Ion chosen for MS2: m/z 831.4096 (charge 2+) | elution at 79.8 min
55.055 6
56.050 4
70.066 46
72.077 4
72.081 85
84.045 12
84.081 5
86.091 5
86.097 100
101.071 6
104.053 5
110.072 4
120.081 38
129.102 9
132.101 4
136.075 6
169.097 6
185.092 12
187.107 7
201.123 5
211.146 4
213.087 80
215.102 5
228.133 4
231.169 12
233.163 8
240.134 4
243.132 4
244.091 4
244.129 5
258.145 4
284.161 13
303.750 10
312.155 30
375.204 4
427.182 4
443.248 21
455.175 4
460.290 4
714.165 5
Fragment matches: 70.07 -> Imm-P, 72.08 -> Imm-V, 84.05 -> Imm-E-H2O, 86.10 -> Imm-L/I, 101.07 -> Imm-Q, 104.05 -> Imm-M, 120.08 -> Imm-F, 132.10 -> y1, 185.09 -> internal-PD-CO, 187.11 -> internal-DV-CO, 211.15 -> internal-LP, 213.09 -> internal-PD, 215.10 -> internal-DV, 228.13 -> internal-LGG, 231.17 -> y2, 233.16 -> a2, 243.13 -> internal-IE, 244.09 -> internal-QD, 312.16 -> internal-PDV, 375.20 -> b4, 443.25 -> y4
Rank 1: FLGGIEDMQDLPDVL
Confidence in the match: 0.45

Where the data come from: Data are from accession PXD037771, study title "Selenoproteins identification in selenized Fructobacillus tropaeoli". Source species: Fructobacillus tropaeoli. Experimental condition: strain: CRL 2034; material: cell-free extract; medium: MRSf; time: 24 h growth; extract: size-exclusion chromatography selenium peak fraction, trypsin digest. The protein sample was treated with trypsin for digestion. The spectra come from Q Exactive HF, and fragmentation was by HCD.